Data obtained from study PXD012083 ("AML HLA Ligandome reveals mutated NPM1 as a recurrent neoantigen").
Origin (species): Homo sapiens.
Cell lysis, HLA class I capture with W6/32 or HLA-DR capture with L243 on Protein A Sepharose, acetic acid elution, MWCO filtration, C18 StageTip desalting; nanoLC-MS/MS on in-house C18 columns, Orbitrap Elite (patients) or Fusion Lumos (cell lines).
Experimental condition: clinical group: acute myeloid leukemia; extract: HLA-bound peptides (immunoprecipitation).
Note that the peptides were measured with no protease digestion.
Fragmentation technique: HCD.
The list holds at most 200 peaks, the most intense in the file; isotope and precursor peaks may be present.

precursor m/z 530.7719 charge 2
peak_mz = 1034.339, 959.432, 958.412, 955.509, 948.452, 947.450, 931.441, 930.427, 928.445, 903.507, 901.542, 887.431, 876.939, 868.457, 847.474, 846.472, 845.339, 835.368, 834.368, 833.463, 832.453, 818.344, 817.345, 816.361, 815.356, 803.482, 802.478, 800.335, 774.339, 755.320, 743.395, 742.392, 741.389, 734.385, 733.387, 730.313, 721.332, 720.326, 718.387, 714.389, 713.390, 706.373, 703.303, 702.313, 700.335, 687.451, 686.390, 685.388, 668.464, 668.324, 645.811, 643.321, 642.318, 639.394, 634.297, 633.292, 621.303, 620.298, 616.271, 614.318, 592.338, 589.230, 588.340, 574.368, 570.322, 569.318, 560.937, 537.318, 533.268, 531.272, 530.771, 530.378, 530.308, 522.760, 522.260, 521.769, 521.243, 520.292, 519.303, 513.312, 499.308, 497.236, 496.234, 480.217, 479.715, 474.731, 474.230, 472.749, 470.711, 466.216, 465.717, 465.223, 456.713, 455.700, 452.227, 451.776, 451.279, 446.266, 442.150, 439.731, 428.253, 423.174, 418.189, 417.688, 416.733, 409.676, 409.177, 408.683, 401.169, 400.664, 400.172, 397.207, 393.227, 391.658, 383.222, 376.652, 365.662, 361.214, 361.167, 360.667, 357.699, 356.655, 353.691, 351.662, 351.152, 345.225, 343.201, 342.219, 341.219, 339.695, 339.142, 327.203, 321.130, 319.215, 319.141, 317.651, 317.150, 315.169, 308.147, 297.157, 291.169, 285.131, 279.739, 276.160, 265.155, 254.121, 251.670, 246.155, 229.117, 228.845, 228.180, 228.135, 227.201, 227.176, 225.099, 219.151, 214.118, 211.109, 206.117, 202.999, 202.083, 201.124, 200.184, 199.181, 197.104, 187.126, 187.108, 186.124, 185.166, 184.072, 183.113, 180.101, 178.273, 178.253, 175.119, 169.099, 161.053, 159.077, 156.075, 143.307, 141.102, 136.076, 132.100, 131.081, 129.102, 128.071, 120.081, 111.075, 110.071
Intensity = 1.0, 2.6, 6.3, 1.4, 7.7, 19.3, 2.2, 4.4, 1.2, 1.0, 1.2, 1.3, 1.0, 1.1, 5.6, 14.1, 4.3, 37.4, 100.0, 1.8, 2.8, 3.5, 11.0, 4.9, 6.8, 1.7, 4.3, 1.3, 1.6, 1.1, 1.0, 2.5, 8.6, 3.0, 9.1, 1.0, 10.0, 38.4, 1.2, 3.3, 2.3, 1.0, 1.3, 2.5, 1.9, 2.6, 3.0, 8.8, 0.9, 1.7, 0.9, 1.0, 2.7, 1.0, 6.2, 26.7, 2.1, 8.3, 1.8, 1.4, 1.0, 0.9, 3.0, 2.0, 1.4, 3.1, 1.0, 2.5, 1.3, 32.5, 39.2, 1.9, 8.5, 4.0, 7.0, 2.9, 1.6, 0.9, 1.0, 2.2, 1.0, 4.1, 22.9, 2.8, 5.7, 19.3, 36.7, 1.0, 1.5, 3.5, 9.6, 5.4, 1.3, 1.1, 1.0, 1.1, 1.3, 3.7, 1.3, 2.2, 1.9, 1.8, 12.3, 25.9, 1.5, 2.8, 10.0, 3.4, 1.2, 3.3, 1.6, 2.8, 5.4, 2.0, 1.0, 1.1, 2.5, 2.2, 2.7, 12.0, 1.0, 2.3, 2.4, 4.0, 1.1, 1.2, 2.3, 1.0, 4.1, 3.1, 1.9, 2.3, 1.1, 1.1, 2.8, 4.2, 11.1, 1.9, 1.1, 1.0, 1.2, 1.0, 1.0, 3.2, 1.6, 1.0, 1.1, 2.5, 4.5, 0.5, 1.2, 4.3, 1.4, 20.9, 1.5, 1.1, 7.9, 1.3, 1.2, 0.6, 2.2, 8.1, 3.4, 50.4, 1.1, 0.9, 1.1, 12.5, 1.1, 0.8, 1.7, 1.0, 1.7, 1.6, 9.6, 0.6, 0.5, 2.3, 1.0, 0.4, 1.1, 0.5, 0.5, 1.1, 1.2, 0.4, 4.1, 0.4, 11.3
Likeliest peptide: ILNSHCFAR
ID confidence: near certain
Mods: none
Chemical formula: C46H73N15O12S
Theoretical neutral mass: 1059.5284 Da
Error: +0.8 ppm
Matched intensity: 69%
Protein: Ornithine decarboxylase antizyme 1 (OAZ1, P54368)
Order not fixed by the main ion series: none
Assignments: 175.12 [y1], 246.16 [y2], 393.23 [y3], 496.23 [y4], 633.29 [y5], 317.15 [y5++], 720.33 [y6], 360.67 [y6++], 834.37 [y7], 417.69 [y7++], 947.45 [y8], 474.23 [y8++], 227.18 [b2], 341.22 [b3], 428.25 [b4], 668.32 [b6], 616.27 [y5-NH3], 702.31 [y6-H2O], 703.30 [y6-NH3], 351.66 [y6-H2O++], 817.35 [y7-NH3], 408.68 [y7-H2O++], 409.18 [y7-NH3++], 930.43 [y8-NH3], 465.22 [y8-H2O++], 465.72 [y8-NH3++], 199.18 [a2], 521.77 [parent-H2O++], 522.26 [parent-NH3++], 530.77 [parent++], 184.07 [int. NS-H2O], 197.10 [int. SH-CO], 202.08 [int. NS], 225.10 [int. SH], 228.14 [int. LN], 297.16 [int. LNS-H2O], 315.17 [int. LNS], 321.13 [int. NSH-H2O], 339.14 [int. NSH], 442.15 [int. NSHC], 452.23 [int. LNSH], 110.07 [imm(H)], 120.08 [imm(F)], 111.08 [imm(H) 13C], 200.18 [a2 13C], 228.18 [b2 13C], 317.65 [y5++ 13C], 342.22 [b3 13C], 361.17 [y6++ 13C], 409.68 [y7-NH3++ 13C], 418.19 [y7++ 13C], 466.22 [y8-NH3++ 13C], 474.73 [y8++ 13C], 497.24 [y4 13C], 522.76 [parent-NH3++ 13C], 531.27 [parent++ 13C], 634.30 [y5 13C], 721.33 [y6 13C], 818.34 [y7-NH3 13C], 835.37 [y7 13C], 948.45 [y8 13C]